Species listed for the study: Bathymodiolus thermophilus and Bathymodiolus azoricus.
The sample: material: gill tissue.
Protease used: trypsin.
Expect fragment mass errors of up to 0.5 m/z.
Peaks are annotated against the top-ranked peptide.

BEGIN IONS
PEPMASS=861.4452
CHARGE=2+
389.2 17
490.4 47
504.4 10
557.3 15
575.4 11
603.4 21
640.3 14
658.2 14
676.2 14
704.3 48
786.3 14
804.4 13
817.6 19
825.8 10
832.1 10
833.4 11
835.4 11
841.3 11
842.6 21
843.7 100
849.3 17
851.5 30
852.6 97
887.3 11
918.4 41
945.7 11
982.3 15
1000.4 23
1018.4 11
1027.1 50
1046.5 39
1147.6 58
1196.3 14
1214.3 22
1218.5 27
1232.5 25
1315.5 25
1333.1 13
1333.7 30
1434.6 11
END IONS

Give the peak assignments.
490.4 [y4], 603.4 [y5 +L], 704.3 [y6 +T], 817.6 [y7 +L], 918.4 [y8 +T], 1046.5 [y9 +Q], 1147.6 [y10 +T], 1218.5 [y11 +A], 1434.6 [y13 +TD], 504.4 [b5], 575.4 [b6 +A], 676.2 [b7 +T], 804.4 [b8 +Q], 1018.4 [b10 +TL], 1232.5 [b12 +TL], 557.3 [b6-H2O], 658.2 [b7-H2O], 786.3 [b8-H2O], 887.3 [b9-H2O], 1000.4 [b10-H2O], 1315.5 [b13-H2O], 389.2 [y3 or b4], 1333.7 [y12 or b13], 852.6 [precursor-H2O++]

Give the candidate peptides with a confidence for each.
1. TGETDATQTLTLTLEK, probability 99%

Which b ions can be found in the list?
b5, b6, b7, b8, b10 and b12.

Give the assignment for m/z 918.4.
m/z 918.4 is due to y8, that is, the last 8 residues (TLTLTLEK), charge 1+.